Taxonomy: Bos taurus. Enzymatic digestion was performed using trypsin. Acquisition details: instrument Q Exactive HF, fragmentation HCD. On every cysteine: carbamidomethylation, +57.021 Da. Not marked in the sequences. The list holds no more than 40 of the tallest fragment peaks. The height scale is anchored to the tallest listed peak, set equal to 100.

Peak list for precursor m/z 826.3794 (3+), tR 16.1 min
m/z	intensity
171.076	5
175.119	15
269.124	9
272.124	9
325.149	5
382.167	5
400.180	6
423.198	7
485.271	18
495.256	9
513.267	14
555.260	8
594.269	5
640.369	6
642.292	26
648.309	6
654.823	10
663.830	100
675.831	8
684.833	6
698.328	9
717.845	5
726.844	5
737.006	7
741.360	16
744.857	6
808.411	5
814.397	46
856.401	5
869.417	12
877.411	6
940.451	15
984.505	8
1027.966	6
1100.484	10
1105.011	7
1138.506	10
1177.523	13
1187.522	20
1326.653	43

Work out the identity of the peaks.
y1+ at 175.119, b4+ at 269.124, b6+ at 423.198, y4+ at 555.260, y10++ at 594.269, y5+ at 642.292, b8+ at 648.309, y6+ at 741.360, y7+ at 869.417, b10+ at 877.411, y8+ at 940.451, y18++ at 1027.966, y9+ at 1100.484, y20++ at 1105.011, b13+ at 1177.523, y10+ at 1187.522

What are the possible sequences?
GPGGPGPQTQGQDISCAQVSHQDR
How sure: 99%
Alternative assignments: n/a

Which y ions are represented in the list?
y1, y4, y5, y6, y7, y8, y9, y10, y18 and y20.

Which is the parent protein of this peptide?
Cornulin (CRNN, A0A3Q1M0A1), residues 146 to 169.

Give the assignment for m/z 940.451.
m/z 940.451 is labelled y8+, which refers to the last 8 residues (AQVSHQDR), charge 1+.